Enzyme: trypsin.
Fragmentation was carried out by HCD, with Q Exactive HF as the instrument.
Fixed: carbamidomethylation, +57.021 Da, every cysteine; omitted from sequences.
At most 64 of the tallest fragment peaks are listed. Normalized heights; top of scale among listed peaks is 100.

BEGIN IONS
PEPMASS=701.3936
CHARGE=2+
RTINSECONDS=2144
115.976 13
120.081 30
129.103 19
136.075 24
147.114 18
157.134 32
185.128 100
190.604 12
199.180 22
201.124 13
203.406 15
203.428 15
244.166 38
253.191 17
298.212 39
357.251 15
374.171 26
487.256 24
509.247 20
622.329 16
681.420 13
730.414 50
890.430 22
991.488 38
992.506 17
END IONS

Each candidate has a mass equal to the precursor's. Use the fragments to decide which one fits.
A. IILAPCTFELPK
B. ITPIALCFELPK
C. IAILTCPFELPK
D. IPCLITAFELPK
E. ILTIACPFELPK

Option C. For the b and y ions, the match counts are 4 for A, 3 for B, 7 for C, 3 for D and 5 for E.

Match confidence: 99%
Annotated peaks: 185.128: b(2); 730.414: y(6); 298.212: b(3); 991.488: y(8); 244.166: y(2); 157.134: a(2); 120.081: F immonium; 374.171: internal PFE; 487.256: internal PFEL; 129.103: y(1)-H2O; 147.114: y(1); 357.251: y(3)